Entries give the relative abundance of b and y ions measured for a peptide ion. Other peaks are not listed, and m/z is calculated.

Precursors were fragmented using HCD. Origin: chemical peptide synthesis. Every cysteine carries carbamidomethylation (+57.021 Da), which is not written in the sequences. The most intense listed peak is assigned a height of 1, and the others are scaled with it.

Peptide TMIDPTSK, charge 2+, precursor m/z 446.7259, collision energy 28
147.113/0.020(y1+) 233.095/0.340(b2+) 234.145/0.070(y2+) 335.193/0.030(y3+) 346.180/0.010(b3+) 396.202/0.040(y7++) 432.245/0.760(y4+) 461.206/0.010(b4+) 547.272/0.260(y5+) 660.356/1.000(y6+)
791.397/0.120(y7+)

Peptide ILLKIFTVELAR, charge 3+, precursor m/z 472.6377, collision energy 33
175.119/0.230(y1+) 180.124/0.010(y3++) 227.175/0.300(b2+) 246.156/0.170(y2+) 294.179/0.020(y5++) 340.259/0.040(b3+) 359.240/0.420(y3+) 468.354/0.140(b4+) 488.283/1.000(y4+) 538.827/0.210(y9++)
581.438/0.070(b5+) 587.351/0.390(y5+) 595.369/0.090(y10++) 651.911/0.050(y11++) 688.399/0.300(y6+) 728.507/0.040(b6+) 829.555/0.090(b7+) 835.467/0.600(y7+) 928.623/0.010(b8+) 948.551/0.500(y8+)
1076.646/0.060(y9+)

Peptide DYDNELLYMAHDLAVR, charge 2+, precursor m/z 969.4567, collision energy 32
175.119/0.160(y1+) 274.187/0.050(y2+) 279.098/0.210(b2+) 345.224/0.090(y3+) 394.124/0.130(b3+) 456.740/0.020(y8++) 458.309/0.350(y4+) 508.167/0.070(b4+) 538.271/0.050(y9++) 573.336/0.160(y5+)
594.813/0.050(y10++) 637.210/0.430(b5+) 651.355/0.040(y11++) 710.394/0.290(y6+) 715.877/0.020(y12++) 750.294/0.120(b6+) 772.898/0.030(y13++) 781.432/0.440(y7+) 830.412/0.020(y14++) 863.378/0.050(b7+)
912.472/0.620(y8+) 1026.442/0.020(b8+) 1075.535/1.000(y9+) 1188.619/0.620(y10+) 1301.703/0.290(y11+) 1430.746/0.060(y12+) 1480.605/0.020(b12+) 1544.789/0.030(y13+) 1593.689/0.010(b13+) 1659.816/0.020(y14+)

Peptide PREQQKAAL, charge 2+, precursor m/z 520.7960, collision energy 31
132.102/0.090(y1+) 203.139/0.130(y2+) 254.161/0.080(b2+) 274.176/0.030(y3+) 320.164/0.040(b5++) 383.204/0.050(b3+) 384.212/0.250(b6++) 402.271/0.040(y4+) 419.730/1.000(b7++) 455.249/0.680(b8++)
511.262/0.110(b4+) 639.321/0.400(b5+) 767.416/0.300(b6+) 838.453/0.120(b7+) 909.490/0.040(b8+)

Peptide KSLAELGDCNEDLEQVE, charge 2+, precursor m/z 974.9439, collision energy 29
148.060/0.710(y1+) 247.129/0.730(y2+) 329.218/0.080(b3+) 375.187/0.290(y3+) 400.255/0.290(b4+) 529.298/0.490(b5+) 609.277/0.190(b11++) 642.382/0.810(b6+) 666.790/1.000(b12++) 699.404/0.250(b7+)
723.332/0.330(b13++) 787.854/0.360(b14++) 814.430/0.410(b8+) 851.883/0.210(b15++) 901.417/0.340(b16++) 1088.504/0.190(b10+) 1217.547/0.210(b11+) 1332.574/0.500(b12+) 1574.700/0.150(b14+)